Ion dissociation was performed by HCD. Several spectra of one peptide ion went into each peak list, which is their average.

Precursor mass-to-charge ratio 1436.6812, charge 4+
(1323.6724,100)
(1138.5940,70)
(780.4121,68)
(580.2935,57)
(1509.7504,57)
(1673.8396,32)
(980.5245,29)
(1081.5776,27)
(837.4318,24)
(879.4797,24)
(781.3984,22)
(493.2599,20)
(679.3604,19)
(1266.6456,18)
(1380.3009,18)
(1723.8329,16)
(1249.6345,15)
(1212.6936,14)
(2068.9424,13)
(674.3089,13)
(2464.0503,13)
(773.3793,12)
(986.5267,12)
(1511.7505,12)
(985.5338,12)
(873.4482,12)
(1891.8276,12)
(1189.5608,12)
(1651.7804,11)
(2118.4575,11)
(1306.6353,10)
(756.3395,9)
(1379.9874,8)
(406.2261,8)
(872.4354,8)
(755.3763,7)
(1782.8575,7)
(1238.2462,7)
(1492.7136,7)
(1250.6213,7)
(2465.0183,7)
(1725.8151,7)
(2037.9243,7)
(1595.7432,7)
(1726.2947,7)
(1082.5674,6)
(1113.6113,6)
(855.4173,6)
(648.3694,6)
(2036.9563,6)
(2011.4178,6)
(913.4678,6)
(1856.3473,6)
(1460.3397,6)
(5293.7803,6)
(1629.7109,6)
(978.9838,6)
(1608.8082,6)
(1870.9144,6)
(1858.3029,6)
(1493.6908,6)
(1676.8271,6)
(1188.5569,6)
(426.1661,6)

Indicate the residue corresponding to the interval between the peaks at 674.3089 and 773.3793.
A residue mass of 99.0684, that of valine (V), matches the observed gap of 99.0704.

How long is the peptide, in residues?
51 residues in total.

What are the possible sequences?
DTSKNQVVLKVTNMDPADTATYYC[+57.0215]ARDMIFNFYFDVWGQGTTVTVSSASTK, probability 0.99

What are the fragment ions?
406.23 y4; 426.17 internal YFD; 493.26 y5; 580.29 y6; 648.37 b12-H2O++; 674.31 b6; 679.36 y7; 755.38 y15++; 756.34 b7-NH3; 773.38 b7; 780.41 y8; 837.43 b15++; 855.42 b8-NH3; 872.44 b8; 879.48 y9; 978.98 b18++; 980.52 y10; 985.53 b9; 986.53 b9 isotope; 1081.58 y11; 1082.57 y11 isotope; 1113.61 b10; 1138.59 y12; 1188.56 b31+++; 1212.69 b11; 1249.63 y13-NH3; 1250.62 y13-NH3 isotope; 1266.65 y13; 1306.64 y14-NH3; 1323.67 y14; 1492.71 y15-NH3; 1509.75 y15; 1608.81 y16; 1651.78 b29++; 1673.84 b15; 1723.83 y17; 1870.91 y18